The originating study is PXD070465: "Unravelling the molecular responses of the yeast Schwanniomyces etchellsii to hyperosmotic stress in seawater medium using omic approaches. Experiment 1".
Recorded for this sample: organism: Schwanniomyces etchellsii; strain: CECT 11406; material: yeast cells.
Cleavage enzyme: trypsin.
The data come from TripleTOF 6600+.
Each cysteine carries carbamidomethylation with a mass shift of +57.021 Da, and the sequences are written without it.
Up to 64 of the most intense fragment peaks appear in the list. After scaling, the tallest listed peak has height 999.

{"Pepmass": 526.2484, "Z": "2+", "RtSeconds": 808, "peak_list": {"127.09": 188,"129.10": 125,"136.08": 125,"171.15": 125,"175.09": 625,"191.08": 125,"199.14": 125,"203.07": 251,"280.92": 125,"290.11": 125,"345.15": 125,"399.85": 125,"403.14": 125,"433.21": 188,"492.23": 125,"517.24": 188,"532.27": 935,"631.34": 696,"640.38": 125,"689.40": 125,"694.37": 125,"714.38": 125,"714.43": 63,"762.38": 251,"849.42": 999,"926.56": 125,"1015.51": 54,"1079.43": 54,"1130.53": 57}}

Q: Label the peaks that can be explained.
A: 175.09 [a2]; 290.11 [b3]; 433.21 [y3]; 517.24 [parent-H2O²⁺]; 532.27 [y4]; 631.34 [y5]; 762.38 [y6]; 849.42 [y7]

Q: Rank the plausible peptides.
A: AMSMVVEER
Confidence: 99%
Could also be: none found